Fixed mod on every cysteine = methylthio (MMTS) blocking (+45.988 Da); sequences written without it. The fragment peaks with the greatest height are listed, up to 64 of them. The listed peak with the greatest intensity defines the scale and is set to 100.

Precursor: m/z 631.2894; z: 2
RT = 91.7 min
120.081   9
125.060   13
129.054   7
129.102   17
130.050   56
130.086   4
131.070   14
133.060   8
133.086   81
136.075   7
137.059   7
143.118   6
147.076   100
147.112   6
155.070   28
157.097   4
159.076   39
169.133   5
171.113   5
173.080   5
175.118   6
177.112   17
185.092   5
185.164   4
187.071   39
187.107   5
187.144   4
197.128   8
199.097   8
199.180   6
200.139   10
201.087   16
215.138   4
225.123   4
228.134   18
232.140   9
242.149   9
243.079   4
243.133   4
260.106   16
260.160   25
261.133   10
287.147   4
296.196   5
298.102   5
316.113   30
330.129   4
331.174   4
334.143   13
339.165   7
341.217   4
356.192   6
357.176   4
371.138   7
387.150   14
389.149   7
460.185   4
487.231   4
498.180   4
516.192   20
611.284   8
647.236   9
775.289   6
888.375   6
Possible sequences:
1) DAEAEMQLNIQ	very high, 99%
Modified residues: none | Precursor mass error: -1.1 ppm | Explained intensity: 56% | Backbone bonds with an ion: 9 of 10 | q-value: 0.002 | Taxon: Marchantia polymorpha | Cleavage: one end was not made by the enzyme
Peak labels:
147.076	y1+
260.160	y2+
187.071	b2+
316.113	b3+
387.150	b4+
516.192	b5+
647.236	b6+
775.289	b7+
888.375	b8+
130.050	y1-NH3+
242.149	y2-H2O+
243.133	y2-NH3+
356.192	y3-H2O+
357.176	y3-NH3+
298.102	b3-H2O+
498.180	b5-H2O+
159.076	a2+
200.139	int(LN-CO)
201.087	int(AE)
228.134	int(LN)
260.106	int(MQ)
330.129	int(EAE)
341.217	int(LNI)
371.138	int(EMQ-H2O)
389.149	int(EMQ)
460.185	int(AEMQ)
487.231	int(MQLN)

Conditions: The biological material was derived from Marchantia polymorpha. The digestion used trypsin. Acquisition: HCD on Orbitrap Exploris 480.